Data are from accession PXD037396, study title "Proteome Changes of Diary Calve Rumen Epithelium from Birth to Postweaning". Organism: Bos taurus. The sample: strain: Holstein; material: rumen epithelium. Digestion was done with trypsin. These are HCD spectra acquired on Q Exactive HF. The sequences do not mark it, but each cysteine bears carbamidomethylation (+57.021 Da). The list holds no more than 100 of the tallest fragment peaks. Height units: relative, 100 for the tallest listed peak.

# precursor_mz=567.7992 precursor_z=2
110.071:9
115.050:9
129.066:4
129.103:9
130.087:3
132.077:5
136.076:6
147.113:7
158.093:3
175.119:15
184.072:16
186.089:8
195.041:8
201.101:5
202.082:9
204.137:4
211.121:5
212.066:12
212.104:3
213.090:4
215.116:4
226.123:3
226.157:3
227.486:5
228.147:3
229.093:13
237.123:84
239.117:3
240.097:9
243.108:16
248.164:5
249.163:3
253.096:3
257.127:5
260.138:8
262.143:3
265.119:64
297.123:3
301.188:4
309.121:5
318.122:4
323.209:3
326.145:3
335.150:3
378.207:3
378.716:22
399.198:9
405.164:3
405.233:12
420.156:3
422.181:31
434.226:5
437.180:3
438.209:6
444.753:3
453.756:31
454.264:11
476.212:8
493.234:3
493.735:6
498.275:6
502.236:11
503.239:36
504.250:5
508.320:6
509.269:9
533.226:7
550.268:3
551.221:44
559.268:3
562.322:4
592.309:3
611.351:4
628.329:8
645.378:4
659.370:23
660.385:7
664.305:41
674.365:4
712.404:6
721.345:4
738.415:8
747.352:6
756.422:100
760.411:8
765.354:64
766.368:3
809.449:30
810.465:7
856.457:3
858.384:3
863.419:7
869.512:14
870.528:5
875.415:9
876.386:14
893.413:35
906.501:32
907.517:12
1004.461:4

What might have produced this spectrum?
1) NNPPTIVHDK (confidence 0.99)

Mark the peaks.
110.071 is immonium H; 129.103 is y1-H2O; 130.087 is y1-NH3; 147.113 is y1; 201.101 is a2; 212.066 is b2-NH3; 229.093 is b2; 262.143 is y2; 309.121 is b3-NH3; 326.145 is b3; 399.198 is y3; 405.233 is y7(2+); 444.753 is y8-H2O(2+); 453.756 is y8(2+); 498.275 is y4; 611.351 is y5; 712.404 is y6; 809.449 is y7; 906.501 is y8
Another precursor seems to contribute: GGQQTLESCR (2+, m/z 568.26): 115.050 is b2; 175.119 is y1; 243.108 is b3; 335.150 is y2; 422.181 is y3; 551.221 is y4; 664.305 is y5; 765.354 is y6; 893.413 is y7